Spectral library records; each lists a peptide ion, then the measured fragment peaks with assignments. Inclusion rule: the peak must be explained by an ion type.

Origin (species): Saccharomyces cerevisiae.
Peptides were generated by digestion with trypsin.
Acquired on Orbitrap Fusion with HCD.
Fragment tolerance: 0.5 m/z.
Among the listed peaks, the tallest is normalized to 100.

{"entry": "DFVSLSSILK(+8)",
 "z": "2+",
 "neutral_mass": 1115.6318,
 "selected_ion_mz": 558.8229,
 "Mz": [120.0, 155.1, 235.0, 263.1, 268.1, 362.3, 555.3, 556.3, 668.4, 755.4, 756.5, 854.5, 855.4],
 "abundance": [40, 10, 100, 69, 24, 11, 14, 6, 12, 57, 29, 39, 19],
 "label": ["imm F", "y1", "a2", "b2", "y2", "b3", "y5", "y5 isotope", "y6", "y7", "y7 isotope", "y8", "y8 isotope"]}
Conf.: 0.99